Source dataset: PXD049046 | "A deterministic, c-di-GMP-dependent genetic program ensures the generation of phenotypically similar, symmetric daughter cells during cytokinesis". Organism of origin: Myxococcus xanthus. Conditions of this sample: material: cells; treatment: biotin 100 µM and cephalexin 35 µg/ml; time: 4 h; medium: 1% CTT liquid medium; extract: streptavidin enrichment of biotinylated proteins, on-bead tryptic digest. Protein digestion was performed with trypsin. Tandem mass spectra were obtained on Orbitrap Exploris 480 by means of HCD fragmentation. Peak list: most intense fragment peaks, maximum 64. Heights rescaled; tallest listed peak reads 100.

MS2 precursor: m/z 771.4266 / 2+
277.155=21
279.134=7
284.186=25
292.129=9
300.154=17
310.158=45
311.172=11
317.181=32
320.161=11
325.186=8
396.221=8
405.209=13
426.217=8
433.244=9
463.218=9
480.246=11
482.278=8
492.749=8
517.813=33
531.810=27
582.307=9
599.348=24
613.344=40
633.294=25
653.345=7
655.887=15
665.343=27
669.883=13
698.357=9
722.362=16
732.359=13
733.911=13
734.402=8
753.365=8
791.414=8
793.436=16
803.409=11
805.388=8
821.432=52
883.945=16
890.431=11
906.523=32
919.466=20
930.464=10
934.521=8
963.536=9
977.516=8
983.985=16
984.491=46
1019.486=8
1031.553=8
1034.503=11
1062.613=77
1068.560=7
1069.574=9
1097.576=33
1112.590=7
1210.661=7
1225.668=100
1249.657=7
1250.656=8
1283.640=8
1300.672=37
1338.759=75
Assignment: LKPAAAK[Biotin]GVYLQG
Confidence in the match: 90%
Modified residues: biotinylation on K7; Precursor mass error: -3.2 ppm; Matched intensity: 51%; Source protein: Large ribosomal subunit protein uL1 (rplA, Q1D7U6); Residues: 202-214; Precursor neutral mass: 1540.839 Da; Specificity: one end was not made by the enzyme
Interpreted peaks:
277.155=21 = internal-YL
279.134=7 = none
284.186=25 = none
292.129=9 = none
300.154=17 = y3-NH3
310.158=45 = none
311.172=11 = internal-PAAA
317.181=32 = y3
320.161=11 = internal-GVY
325.186=8 = none
396.221=8 = none
405.209=13 = none
426.217=8 = internal-AK[Biotin]
433.244=9 = internal-GVYL
463.218=9 = y4-NH3
480.246=11 = y4
482.278=8 = b8^2
492.749=8 = none
517.813=33 = none
531.810=27 = b9^2
582.307=9 = internal-AK[Biotin]GV
599.348=24 = none
613.344=40 = b10^2
633.294=25 = none
653.345=7 = none
655.887=15 = none
665.343=27 = internal-PAAAK[Biotin]
669.883=13 = b11^2
698.357=9 = none
722.362=16 = internal-PAAAK[Biotin]G
732.359=13 = none
733.911=13 = b12^2
734.402=8 = none
753.365=8 = none
791.414=8 = none
793.436=16 = none
803.409=11 = none
805.388=8 = none
821.432=52 = none
883.945=16 = none
890.431=11 = none
906.523=32 = b7
919.466=20 = none
930.464=10 = none
934.521=8 = none
963.536=9 = b8
977.516=8 = none
983.985=16 = none
984.491=46 = none
1019.486=8 = none
1031.553=8 = none
1034.503=11 = none
1062.613=77 = b9
1068.560=7 = none
1069.574=9 = none
1097.576=33 = none
1112.590=7 = none
1210.661=7 = none
1225.668=100 = b10
1249.657=7 = none
1250.656=8 = none
1283.640=8 = y11-NH3
1300.672=37 = y11
1338.759=75 = b11